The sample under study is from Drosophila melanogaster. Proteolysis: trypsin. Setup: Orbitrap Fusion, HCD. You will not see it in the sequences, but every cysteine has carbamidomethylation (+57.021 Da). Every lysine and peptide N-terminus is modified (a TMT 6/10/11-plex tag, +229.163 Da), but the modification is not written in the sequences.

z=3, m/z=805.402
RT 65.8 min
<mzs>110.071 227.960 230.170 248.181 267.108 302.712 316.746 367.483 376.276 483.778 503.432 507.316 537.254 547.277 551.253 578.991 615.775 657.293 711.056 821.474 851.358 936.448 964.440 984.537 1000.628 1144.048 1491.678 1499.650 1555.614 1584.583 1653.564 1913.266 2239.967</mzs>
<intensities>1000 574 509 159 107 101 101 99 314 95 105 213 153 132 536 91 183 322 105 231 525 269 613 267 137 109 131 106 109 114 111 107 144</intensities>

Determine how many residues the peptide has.
The peptide has 17 residues.

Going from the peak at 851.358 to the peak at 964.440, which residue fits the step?
That is a gap of 113.082, so it matches leucine or isoleucine (L/I) (residue mass 113.084).

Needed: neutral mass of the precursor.
That works out to 2413.184 Da: (m/z − 1.00728) × 3.

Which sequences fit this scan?
GMESCGIHETVYNSIMK (0.99)

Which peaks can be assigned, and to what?
110.071 H immonium | 230.170 whole tag | 267.108 HE internal | 376.276 y1 | 507.316 y2 | 547.277 b3 | 551.253 b8^2+ | 615.775 b9^2+ | 657.293 b10-18^2+ | 821.474 y5 | 851.358 b6 | 936.448 a7 | 964.440 b7 | 984.537 y6

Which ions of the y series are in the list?
y1, y2, y5 and y6.

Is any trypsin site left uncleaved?
Zero missed sites.